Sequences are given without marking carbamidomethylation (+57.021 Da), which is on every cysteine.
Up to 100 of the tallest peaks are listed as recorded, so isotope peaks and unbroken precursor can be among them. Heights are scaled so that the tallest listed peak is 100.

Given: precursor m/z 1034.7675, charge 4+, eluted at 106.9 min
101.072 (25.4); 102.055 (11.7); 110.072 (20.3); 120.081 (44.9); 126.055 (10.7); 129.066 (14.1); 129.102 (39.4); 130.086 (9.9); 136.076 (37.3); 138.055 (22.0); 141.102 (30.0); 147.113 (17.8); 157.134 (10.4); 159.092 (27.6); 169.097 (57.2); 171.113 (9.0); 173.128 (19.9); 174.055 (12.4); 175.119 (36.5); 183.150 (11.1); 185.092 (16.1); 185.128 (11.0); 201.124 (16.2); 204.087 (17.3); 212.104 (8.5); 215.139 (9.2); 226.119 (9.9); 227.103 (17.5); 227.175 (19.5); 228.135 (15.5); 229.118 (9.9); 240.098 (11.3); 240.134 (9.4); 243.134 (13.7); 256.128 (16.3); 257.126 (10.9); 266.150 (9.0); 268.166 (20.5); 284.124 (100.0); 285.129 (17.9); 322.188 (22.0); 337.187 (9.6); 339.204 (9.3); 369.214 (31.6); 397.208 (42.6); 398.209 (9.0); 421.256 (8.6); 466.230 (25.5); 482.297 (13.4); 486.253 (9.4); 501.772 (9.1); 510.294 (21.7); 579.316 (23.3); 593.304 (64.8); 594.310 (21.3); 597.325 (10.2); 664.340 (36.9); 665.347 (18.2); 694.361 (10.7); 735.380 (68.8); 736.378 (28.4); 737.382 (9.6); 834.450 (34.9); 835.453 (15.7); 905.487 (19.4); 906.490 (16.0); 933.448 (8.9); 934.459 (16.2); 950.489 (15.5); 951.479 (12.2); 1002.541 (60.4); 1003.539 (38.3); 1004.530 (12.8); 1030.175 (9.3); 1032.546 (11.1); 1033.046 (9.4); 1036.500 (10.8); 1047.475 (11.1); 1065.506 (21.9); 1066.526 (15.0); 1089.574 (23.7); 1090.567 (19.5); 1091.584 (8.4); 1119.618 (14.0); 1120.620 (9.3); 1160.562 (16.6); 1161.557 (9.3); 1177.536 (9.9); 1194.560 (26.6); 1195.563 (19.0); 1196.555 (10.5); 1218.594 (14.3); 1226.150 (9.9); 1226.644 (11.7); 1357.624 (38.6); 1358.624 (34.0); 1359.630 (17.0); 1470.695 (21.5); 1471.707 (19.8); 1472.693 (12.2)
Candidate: [Carbamyl]-LPEEWSQWLGGSSWPGYVRPLPPAAIESPAVAAPAYSR 90%
Modifications: carbamylation on the N-terminus; Elemental formula: C192H279N49O54; Intensity explained: 40%; Bond coverage: 9 of 37; Source protein: Heat shock protein beta-1 (HSPB1, P04792); Protein positions: 38-75; Neutral mass: 4135.041 Da; Stretches of unproven order: L1-I26, P34-S37
Fragment annotation: 175.119 y1, 593.304 y5, 664.340 y6, 735.380 y7, 834.450 y8, 905.487 y9, 1002.541 y10, 501.772 y10²⁺, 1089.574 y11, 1218.594 y12, 1194.560 b9-H2O, 129.102 a1, 228.135 LGG internal, 240.134 PAA internal, 256.128 SPA internal, 266.150 PPA internal, 268.166 PAV internal, 337.187 PPAA internal, 339.204 PAVA internal, 579.316 PPAAIE internal, 101.072 immonium Q, 102.055 immonium E, 136.076 immonium Y, 159.092 immonium W, 594.310 y5 M+1, 665.347 y6 M+1, 736.378 y7 M+1, 737.382 y7 M+2, 835.453 y8 M+1, 906.490 y9 M+1, 1003.539 y10 M+1, 1195.563 b9-H2O M+1

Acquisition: This sample is of Homo sapiens origin. Proteins were subjected to digestion with trypsin. Dissociation method: HCD.